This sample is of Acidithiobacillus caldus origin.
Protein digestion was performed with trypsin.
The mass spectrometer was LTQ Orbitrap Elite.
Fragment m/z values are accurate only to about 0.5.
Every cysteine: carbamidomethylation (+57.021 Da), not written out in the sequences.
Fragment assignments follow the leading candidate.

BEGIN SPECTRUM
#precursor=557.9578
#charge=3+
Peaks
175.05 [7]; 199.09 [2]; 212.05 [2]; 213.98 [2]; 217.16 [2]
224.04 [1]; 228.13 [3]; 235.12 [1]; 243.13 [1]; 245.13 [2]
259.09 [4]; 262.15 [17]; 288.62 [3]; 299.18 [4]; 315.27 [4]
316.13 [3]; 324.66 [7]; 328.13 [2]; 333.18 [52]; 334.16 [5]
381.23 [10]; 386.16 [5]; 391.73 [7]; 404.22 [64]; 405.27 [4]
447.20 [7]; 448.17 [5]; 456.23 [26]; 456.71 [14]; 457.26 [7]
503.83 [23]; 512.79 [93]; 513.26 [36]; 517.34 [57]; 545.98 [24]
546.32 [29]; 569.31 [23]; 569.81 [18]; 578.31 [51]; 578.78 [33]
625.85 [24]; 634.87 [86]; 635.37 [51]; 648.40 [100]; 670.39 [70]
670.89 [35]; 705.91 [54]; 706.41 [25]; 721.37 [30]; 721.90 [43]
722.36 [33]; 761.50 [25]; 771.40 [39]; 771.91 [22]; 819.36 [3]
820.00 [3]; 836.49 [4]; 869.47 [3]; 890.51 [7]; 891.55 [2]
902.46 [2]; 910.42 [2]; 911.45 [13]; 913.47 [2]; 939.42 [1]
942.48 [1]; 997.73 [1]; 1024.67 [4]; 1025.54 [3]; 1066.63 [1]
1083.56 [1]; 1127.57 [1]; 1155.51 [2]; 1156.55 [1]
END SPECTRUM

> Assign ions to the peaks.
y1 = 175.05; y2 = 262.15; y3 = 333.18; y4 = 404.22; y5 = 517.34; y5^2 = 259.09; y6 = 648.40; y6^2 = 324.66; y7 = 761.50; y7^2 = 381.23; y8 = 890.51; b6^2 = 299.18; b8^2 = 391.73; b9 = 911.45; b9^2 = 456.23; b10 = 1024.67; b10^2 = 512.79; b11 = 1155.51; b11^2 = 578.31; b12^2 = 634.87; b13^2 = 670.39; b14^2 = 705.91; y2-17 = 245.13; y3-18 = 315.27; y4-18 = 386.16; b9-18^2 = 447.20; b10-18^2 = 503.83; b12-18^2 = 625.85; a6 or b11-18^2 = 569.31; y4 isotope = 405.27; y8 isotope = 891.55; b10 isotope = 1025.54; b11 isotope = 1156.55

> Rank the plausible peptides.
GRNPATGQEIMIAASR 99%

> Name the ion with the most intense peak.
Peak m/z 648.40 -> y6: the last 6 residues (MIAASR), charge 1+.

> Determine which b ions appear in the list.
b6, b8, b9, b10, b11, b12, b13 and b14.

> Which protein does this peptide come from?
DNA-binding protein HU (BAE27_06535, A0A1E7YVE8), residues 60 to 75.